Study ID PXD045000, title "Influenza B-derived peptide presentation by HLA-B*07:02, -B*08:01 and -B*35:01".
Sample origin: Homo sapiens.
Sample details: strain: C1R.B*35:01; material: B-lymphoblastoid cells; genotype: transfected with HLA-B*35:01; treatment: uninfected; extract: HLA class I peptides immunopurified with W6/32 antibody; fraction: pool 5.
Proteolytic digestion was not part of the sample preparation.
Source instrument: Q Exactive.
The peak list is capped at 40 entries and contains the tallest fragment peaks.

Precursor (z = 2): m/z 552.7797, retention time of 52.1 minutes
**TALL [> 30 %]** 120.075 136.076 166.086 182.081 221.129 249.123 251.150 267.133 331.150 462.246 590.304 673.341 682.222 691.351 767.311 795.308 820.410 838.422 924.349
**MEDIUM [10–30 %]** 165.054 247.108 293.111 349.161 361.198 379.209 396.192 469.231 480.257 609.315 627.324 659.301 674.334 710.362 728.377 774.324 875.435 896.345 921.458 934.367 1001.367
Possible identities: {"NPHLQTFTF": "99%"}
Molecular formula: C52H73N13O14 | Theoretical neutral mass: 1103.5400 Da | Mass error: +4.4 ppm | Bonds covered: 6 of 8 | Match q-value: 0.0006 | Protein: Extended synaptotagmin-1 (ESYT1, Q9BSJ8) | Organism: Homo sapiens | Stretches of unproven order: N1-H3
Annotated peaks: y1 (166.086), y2-H2O (249.123), internal-HL (251.150), y2 (267.133), b3-H2O (331.150), b3 (349.161), internal-HLQ (379.209), y3-H2O (396.192), b4 (462.246), internal-HLQT (480.257), b5 (590.304), b6-H2O (673.341), b6 (691.351), b7-H2O (820.410), b7 (838.422), y7-H2O (875.435), b8-H2O (921.458)